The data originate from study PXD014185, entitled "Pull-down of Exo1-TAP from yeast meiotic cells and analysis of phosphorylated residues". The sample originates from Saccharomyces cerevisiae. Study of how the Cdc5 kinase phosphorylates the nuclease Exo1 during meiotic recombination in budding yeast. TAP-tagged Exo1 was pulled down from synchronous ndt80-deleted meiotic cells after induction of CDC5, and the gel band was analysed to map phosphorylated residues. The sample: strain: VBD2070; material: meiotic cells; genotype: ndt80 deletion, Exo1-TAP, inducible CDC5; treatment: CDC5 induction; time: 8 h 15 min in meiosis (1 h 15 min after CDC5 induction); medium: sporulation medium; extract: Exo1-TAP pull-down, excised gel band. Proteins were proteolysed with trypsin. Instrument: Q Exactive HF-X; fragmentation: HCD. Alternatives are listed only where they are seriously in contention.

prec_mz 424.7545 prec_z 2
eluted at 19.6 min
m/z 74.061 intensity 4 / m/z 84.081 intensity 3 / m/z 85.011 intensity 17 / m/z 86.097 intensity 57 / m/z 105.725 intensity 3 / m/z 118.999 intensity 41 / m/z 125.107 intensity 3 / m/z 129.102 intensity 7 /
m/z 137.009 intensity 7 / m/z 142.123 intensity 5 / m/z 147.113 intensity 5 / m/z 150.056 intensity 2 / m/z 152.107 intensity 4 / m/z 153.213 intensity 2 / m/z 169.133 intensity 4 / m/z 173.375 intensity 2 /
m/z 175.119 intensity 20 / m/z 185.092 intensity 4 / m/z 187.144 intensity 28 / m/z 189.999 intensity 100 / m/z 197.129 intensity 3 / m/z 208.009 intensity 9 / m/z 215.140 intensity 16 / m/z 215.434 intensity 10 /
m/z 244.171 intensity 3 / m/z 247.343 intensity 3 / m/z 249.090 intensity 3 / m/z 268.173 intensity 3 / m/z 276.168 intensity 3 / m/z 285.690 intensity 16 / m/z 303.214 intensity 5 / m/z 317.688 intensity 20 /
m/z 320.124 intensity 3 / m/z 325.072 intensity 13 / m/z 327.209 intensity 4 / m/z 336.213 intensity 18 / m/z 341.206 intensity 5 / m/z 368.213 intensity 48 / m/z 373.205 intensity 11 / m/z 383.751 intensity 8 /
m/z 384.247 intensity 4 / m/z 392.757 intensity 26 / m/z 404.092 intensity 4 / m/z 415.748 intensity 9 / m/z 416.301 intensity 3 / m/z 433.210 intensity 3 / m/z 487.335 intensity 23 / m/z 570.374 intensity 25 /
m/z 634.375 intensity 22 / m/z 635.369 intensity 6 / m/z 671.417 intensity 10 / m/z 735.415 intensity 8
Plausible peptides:
1) LTM(ox)AIKR - 99%
Modifications: oxidation on M3
Formula: C36H69N11O10S
Precursor error: -0.6 ppm
Backbone bonds with an ion: 6 of 6
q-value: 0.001
Taxon: Saccharomyces cerevisiae
Order taken from the database: none
Identified fragments: 74.061 imm(T); 84.081 imm(K-17); 86.097 imm(L/I); 175.119 y1; 187.144 a2; 197.129 b2-18; 215.140 b2; 244.171 y4^2+; 249.090 internal TM(ox); 285.690 y5-64^2+; 303.214 y2; 317.688 y5^2+; 336.213 y6-64^2+; 368.213 y6^2+; 392.757 prec-64^2+; 415.748 prec-18^2+; 416.301 y3; 433.210 b4; 487.335 y4; 570.374 y5-64; 634.375 y5; 671.417 y6-64; 735.415 y6